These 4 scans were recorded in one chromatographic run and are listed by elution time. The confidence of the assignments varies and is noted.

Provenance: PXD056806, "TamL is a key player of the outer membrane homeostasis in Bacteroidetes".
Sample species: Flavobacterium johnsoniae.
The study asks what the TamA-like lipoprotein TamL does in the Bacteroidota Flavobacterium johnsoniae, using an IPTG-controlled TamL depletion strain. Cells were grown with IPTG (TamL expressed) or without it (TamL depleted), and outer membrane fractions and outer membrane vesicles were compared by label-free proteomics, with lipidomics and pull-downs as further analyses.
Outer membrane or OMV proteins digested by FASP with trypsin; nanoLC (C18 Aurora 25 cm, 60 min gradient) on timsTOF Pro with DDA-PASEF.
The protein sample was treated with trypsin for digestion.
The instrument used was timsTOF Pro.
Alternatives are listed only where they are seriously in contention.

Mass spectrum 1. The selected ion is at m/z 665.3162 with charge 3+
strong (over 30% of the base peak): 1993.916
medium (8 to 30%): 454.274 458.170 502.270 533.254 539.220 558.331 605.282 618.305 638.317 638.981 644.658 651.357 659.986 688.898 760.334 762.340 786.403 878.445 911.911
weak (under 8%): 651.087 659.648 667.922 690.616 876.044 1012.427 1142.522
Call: TRPVAM[+15.9949]NPVDHPMGGGEGR
Conf.: 60%
Runners-up: something unlisted [40%]
Observed mass: 1992.927 Da
Marked peaks:
786.40 → b7
454.27 → b4
760.33 → y8
1012.43 → y10
659.65 → prec-17^3+

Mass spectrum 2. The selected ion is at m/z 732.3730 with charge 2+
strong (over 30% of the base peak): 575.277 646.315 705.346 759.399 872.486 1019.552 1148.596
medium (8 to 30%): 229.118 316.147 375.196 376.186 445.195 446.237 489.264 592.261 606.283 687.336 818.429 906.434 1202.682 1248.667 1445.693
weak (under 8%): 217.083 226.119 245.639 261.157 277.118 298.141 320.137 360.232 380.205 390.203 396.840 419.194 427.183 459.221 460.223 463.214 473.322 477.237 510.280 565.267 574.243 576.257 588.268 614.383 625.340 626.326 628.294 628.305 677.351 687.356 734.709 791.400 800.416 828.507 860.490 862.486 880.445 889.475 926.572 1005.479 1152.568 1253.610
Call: unknown
Observed mass: 1462.731 Da

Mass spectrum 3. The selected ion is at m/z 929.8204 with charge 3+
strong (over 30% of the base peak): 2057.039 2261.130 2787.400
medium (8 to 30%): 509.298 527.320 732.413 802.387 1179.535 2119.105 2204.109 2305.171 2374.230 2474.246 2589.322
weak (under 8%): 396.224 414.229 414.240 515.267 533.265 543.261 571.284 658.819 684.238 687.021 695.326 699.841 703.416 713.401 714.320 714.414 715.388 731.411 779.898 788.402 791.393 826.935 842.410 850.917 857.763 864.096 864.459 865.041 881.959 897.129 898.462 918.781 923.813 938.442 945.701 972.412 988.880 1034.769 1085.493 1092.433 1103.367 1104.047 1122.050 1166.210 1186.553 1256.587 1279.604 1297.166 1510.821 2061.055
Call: VVNTLGFPIDGKGPIGGDLYEMPLER
Conf.: 60%
Runners-up: something unlisted [40%]
Observed mass: 2786.439 Da
Marked peaks:
2261.13 → y21
2057.04 → y19
2204.11 → y20
527.32 → b5
2374.23 → y22
2589.32 → y24
396.22 → b4-18
703.42 → a7
731.41 → b7
1279.60 → y11
414.24 → b4
923.81 → prec-18^3+
713.40 → b7-18
Likely interfering peptide: DDSYWNEIRPIPLTLEESTDYTK, 3+, precursor 929.11. Ions: y8 972.41, y10 1186.55, y18 2119.11, y19 2305.17

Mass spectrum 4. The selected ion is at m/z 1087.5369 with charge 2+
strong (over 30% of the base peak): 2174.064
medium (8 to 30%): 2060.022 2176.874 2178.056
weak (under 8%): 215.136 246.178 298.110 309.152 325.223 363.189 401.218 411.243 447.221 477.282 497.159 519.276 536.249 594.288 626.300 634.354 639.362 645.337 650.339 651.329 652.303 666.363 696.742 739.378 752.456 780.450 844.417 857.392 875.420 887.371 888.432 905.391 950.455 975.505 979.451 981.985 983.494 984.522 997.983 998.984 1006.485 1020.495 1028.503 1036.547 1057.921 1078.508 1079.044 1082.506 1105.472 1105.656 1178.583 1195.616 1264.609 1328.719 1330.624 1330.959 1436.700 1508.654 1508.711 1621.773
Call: NPPIMILDEATSALDTESEK
Conf.: 90%
Runners-up: none found
Observed mass: 2173.059 Da
Residues whose order the peaks leave open: I4-M5, L7-T11, S12-E17, S18-K20
Marked peaks:
2174.06 → prec
2060.02 → y19
981.99 → y18^2+
1078.51 → prec-18^2+
536.25 → b5-17
979.45 → y9
1006.49 → b9-17
1508.71 → y14
666.36 → b6
363.19 → y3
1264.61 → b12-18
1621.77 → y15
309.15 → b3
1178.58 → b11-17
1195.62 → b11